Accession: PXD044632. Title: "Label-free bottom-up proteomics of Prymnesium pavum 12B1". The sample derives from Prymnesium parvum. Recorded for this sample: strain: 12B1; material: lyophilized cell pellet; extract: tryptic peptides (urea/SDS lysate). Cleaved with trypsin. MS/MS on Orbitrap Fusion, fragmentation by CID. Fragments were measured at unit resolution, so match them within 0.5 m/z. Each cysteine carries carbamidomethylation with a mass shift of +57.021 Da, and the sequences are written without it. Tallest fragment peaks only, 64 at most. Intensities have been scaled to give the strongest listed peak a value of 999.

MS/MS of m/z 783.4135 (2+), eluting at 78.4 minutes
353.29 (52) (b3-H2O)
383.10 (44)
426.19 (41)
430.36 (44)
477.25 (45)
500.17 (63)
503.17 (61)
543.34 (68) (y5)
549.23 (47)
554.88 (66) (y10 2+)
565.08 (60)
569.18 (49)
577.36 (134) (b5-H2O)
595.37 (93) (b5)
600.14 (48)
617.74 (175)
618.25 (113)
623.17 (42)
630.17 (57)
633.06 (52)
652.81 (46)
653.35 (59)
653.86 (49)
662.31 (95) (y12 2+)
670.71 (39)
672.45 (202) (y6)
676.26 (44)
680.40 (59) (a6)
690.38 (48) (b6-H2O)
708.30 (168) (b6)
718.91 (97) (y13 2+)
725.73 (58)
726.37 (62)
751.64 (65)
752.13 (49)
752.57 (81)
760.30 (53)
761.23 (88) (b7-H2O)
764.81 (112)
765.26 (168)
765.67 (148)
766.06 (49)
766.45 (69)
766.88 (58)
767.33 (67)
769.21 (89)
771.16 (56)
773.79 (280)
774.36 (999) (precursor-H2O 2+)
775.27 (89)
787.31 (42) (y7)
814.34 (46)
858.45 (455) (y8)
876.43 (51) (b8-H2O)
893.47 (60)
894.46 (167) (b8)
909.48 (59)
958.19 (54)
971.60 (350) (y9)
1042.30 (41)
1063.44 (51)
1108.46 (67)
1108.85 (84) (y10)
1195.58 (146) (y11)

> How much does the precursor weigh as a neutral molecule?
Subtract 1.00728 from the m/z and multiply the result by 2: 1564.812 Da.

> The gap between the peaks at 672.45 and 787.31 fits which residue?
The gap comes to 114.86. The residue that fits is aspartate (D), residue mass 115.03.

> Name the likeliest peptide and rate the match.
{"EIQSHLADELALAR": 0.99}

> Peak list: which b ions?
b5, b6 and b8.

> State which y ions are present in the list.
y5, y6, y7, y8, y9, y10, y11, y12 and y13.

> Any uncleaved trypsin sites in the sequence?
None present.

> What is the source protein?
Ras-related GTP-binding protein (AB1Y20_016091, A0AB34K3A2), residues 141 to 154.